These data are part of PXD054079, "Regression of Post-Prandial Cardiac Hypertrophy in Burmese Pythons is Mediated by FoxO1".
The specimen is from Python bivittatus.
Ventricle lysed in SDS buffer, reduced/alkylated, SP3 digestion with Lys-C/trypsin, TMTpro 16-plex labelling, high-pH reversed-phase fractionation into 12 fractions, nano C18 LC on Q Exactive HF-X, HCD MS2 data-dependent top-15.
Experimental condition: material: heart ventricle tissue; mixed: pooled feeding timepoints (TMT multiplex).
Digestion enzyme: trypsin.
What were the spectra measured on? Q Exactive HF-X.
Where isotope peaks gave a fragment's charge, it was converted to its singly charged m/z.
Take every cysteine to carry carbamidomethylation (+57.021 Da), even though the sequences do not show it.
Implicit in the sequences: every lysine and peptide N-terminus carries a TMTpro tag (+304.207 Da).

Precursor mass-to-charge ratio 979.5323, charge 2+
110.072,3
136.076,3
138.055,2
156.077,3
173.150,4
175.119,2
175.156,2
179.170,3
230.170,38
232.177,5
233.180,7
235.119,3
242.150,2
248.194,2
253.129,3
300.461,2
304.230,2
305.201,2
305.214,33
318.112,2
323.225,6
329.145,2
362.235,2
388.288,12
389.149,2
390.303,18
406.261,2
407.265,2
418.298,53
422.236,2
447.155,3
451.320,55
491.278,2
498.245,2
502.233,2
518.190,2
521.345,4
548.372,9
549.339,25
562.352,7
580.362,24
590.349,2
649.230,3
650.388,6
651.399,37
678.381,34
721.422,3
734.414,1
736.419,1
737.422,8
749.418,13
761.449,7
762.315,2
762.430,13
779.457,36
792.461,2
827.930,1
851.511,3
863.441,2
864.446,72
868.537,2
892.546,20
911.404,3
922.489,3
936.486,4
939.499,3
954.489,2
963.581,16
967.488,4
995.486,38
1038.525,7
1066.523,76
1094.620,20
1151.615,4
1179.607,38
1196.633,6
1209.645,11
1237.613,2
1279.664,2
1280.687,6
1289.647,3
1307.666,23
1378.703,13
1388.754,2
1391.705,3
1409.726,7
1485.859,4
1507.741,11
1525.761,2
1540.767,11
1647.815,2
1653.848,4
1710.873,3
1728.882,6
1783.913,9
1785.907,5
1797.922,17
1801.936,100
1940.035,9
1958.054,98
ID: LMEADMAIQAEK [firm]
Modified residues: only the fixed ones | Formula: C72[13C]14H146N16[15N]4O26S2 | Mass error: -0.5 ppm | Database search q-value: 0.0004 | Protein match: Spectrin beta chain, erythrocytic-like (LOC103067093, A0A9F2WA83) | Location: 293-304 | Precursor neutral mass: 1957.050 Da | Order not fixed by the main ion series: none
Peak annotations: 242.150 is internal IQ, 305.214 is tag ion, 318.112 is internal ADM, 329.145 is internal QAE, 389.149 is internal ADMA, 390.303 is a1, 418.298 is b1, 447.155 is internal MEAD, 451.320 is y1, 521.345 is a2, 549.339 is b2, 562.352 is y2-H2O, 580.362 is y2, 650.388 is a3, 651.399 is y3, 678.381 is b3, 721.422 is a4, 749.418 is b4, 761.449 is y4-H2O, 762.430 is y4-NH3, 779.457 is y4, 864.446 is b5, 892.546 is y5, 963.581 is y6, 967.488 is a6, 995.486 is b6, 1038.525 is a7, 1066.523 is b7, 1094.620 is y7, 1151.615 is a8, 1179.607 is b8, 1209.645 is y8, 1279.664 is a9, 1280.687 is y9, 1289.647 is b9-H2O, 1307.666 is b9, 1378.703 is b10, 1391.705 is y10-H2O, 1409.726 is y10, 1507.741 is b11, 1540.767 is y11, 1958.054 is parent